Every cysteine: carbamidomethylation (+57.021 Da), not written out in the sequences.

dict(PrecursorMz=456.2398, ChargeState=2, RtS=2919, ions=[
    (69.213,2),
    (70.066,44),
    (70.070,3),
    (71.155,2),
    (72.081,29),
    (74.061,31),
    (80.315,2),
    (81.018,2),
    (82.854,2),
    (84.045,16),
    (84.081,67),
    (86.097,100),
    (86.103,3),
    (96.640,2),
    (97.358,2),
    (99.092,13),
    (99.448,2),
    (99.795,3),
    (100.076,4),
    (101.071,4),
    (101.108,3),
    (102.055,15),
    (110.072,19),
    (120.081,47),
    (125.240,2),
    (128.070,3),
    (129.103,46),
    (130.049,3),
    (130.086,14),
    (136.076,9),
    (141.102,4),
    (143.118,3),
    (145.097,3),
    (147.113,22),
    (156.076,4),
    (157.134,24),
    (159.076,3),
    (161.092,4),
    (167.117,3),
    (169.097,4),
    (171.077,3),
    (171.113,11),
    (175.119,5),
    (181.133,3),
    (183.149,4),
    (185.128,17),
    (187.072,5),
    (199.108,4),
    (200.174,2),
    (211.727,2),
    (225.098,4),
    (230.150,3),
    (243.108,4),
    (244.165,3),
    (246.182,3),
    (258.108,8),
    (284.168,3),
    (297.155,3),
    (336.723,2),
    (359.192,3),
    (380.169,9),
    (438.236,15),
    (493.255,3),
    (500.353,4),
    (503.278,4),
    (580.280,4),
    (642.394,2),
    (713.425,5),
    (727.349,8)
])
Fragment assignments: y_1 +H at 156.076; y_2 +S at 243.108; y_3 +H at 380.169; y_4 +L at 493.255; y_5 +S at 580.280; y_6 +F at 727.349; b_2 +LA at 185.128; y_2-H2O at 225.098; b_2-H2O at 167.117; a_2 at 157.134; immonium L/I at 86.097; immonium H at 110.072; immonium F at 120.081
Top hit: LAFSLHSH
Conf.: confident
Runners-up: n/a
Calculated monoisotopic mass: 910.4661 Da
Mass error: -1.2 ppm
Neutral mass: 910.465 Da

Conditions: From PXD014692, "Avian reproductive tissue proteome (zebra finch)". The sample comes from Taeniopygia guttata. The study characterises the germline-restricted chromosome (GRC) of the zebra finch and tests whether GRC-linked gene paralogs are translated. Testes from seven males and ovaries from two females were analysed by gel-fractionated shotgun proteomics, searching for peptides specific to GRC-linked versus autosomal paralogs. Conditions of this sample: run type: fraction series; extract: RIPA buffer protein extract, SDS-PAGE in-gel tryptic digest. The digesting enzyme was trypsin. The instrument was Q Exactive, and the fragmentation method was HCD.